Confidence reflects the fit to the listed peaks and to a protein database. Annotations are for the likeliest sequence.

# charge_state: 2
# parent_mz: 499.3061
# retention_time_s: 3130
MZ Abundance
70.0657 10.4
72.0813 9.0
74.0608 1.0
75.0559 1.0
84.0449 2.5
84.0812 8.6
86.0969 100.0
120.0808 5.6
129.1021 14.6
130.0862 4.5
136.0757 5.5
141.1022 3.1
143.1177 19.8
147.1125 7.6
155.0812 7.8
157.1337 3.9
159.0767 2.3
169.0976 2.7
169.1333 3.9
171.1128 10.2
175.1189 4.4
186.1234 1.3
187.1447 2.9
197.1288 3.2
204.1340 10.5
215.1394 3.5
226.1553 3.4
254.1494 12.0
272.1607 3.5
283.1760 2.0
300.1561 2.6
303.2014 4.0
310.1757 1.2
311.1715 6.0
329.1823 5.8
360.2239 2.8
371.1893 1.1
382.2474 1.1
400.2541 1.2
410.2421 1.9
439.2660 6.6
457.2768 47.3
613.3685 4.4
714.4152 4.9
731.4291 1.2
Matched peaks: 147.1125 y(1) +K, 204.1340 y(2) +G, 303.2014 y(3) +V, 360.2239 y(4) +G, 457.2768 y(5) +P, 613.3685 y(7) +GV, 714.4152 y(8) +T, 171.1128 b(2) +LG, 129.1021 y(1)-H2O, 130.0862 y(1)-NH3, 186.1234 y(2)-H2O, 143.1177 a(2), 155.0812 internal PG, 159.0767 internal TG, 169.1333 internal VP-CO, 187.1447 internal IT-CO, 197.1288 internal VP, 215.1394 internal IT, 254.1494 internal GVP, 272.1607 internal GIT, 311.1715 internal GVPG, 329.1823 internal GITG, 70.0657 P immonium, 72.0813 V immonium, 74.0608 T immonium, 84.0812 K-NH3 immonium, 86.0969 L/I immonium
Hits:
1) LGITGVPGVGK	99%
Formula: C45H80N12O13
Bonds covered: 8 of 10
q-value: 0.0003
Observed mass: 996.598 Da
Residues whose order the peaks leave open: L1-G2, G5-V6

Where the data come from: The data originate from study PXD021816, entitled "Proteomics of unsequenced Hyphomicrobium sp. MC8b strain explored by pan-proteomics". In terms of species, the sample is from Hyphomicrobium sp. MC8b. Sample conditions: strain: MC8b; material: cells; medium: mineral minimal medium; time: exponential phase; genome: PRJEB40967. Cleaved with trypsin. The measurements were made on Q Exactive HF.